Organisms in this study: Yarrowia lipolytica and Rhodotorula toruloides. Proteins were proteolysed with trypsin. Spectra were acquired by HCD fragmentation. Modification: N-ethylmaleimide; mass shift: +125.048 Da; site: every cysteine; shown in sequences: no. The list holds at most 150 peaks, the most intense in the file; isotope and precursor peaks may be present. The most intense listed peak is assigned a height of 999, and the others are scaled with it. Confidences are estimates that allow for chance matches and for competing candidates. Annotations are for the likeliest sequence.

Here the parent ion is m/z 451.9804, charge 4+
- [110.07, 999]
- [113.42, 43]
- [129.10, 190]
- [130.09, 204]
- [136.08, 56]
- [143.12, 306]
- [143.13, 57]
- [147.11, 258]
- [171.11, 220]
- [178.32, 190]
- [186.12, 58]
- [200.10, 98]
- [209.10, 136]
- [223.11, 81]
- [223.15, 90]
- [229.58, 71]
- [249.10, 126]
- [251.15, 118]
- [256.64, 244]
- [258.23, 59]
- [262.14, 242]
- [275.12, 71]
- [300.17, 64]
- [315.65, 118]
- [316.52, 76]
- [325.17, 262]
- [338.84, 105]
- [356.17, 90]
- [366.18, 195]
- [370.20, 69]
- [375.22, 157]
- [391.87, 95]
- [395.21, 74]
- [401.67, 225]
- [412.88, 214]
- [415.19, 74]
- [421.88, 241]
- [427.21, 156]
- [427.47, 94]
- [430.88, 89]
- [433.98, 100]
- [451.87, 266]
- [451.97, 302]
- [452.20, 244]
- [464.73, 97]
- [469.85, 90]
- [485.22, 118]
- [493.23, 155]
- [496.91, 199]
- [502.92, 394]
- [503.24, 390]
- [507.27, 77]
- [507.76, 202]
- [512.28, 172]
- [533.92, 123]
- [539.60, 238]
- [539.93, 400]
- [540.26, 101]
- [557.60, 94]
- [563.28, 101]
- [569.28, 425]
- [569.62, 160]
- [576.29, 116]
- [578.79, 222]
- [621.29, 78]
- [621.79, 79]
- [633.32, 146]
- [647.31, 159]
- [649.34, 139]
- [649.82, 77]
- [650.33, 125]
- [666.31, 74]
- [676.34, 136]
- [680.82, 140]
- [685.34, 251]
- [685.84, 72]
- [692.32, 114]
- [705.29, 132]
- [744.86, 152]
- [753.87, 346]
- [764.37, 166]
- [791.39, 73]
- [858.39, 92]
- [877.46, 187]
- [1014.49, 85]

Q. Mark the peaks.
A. 147.11 y1, 262.14 y2, 375.22 y3, 512.28 y4, 256.64 y4++, 649.34 y5, 325.17 y5++, 764.37 y6, 877.46 y7, 507.76 y8++, 338.84 y8+++, 576.29 y9++, 649.82 y10++, 685.34 y11++, 753.87 y12++, 502.92 y12+++, 569.28 y14+++, 427.21 y14++++, 171.11 b2, 507.27 b5, 791.39 b7, 464.73 b8++, 578.79 b10++, 647.31 b11++, 129.10 y1-H2O, 130.09 y1-NH3, 676.34 y11-H2O++, 744.86 y12-H2O++, 143.12 a2, 200.10 internal AQ, 209.10 internal HA, 223.15 internal HI-CO, 251.15 internal HI, 275.12 internal HH, 356.17 internal HAF, 366.18 internal HID, 493.23 internal HAFH, 110.07 immonium H, 569.62 y14+++ isotope, 685.84 y11++ isotope

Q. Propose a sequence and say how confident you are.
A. VAQHAFHHIDHHLDK 99%